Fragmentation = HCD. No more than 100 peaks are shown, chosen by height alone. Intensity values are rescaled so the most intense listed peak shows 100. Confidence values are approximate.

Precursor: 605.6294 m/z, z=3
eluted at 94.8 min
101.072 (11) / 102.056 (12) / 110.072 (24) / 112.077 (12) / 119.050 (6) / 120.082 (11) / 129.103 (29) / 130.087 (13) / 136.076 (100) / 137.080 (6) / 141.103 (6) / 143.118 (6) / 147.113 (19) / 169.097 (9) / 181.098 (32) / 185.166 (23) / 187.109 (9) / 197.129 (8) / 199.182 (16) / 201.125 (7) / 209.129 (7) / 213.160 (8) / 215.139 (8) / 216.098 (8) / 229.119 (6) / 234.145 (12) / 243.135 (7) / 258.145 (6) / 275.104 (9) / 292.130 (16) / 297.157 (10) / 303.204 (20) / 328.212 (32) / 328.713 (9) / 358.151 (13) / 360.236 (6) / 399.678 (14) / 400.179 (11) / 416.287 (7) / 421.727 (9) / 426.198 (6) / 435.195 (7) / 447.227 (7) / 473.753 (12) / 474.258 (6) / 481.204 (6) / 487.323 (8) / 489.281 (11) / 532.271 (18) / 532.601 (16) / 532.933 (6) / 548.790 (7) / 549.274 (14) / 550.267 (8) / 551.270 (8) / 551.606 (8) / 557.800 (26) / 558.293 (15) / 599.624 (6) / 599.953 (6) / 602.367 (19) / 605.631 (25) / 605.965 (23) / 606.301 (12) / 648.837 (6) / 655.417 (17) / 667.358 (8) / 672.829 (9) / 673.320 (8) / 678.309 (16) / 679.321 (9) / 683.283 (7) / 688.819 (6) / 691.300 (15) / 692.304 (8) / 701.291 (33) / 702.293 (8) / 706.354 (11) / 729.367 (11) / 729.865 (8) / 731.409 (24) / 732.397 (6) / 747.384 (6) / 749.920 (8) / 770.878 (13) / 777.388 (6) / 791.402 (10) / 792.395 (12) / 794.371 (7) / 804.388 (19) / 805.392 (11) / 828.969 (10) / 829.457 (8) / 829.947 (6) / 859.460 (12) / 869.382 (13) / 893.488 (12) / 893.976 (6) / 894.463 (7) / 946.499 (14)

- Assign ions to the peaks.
  y1	147.113
y3	360.236
y4	489.281
y5	602.367
y6	731.409
y7	859.460
y8	946.499
y8++	473.753
y10++	557.800
y12++	672.829
y13++	729.367
y14+++	532.271
b3	358.151
b6	701.291
b7++	399.678
b8	869.382
b8++	435.195
y1-H2O	129.103
y1-NH3	130.087
y2-NH3	187.109
y7-NH3++	421.727
y10-H2O++	548.790
b6-H2O	683.283
precursor-H2O+++	599.624
precursor+++	605.631
HLDD internal	481.204
Q immonium	101.072
E immonium	102.056
H immonium	110.072
Y immonium	136.076
Y immonium M+1	137.080
b7++ M+1	400.179
y8++ M+1	474.258
y14+++ M+1	532.601
y14+++ M+2	532.933
precursor-H2O+++ M+1	599.953
precursor+++ M+1	605.965
precursor+++ M+2	606.301
b6 M+1	702.293
y13++ M+1	729.865

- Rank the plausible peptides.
  YGHLDDPASQEIERGK - high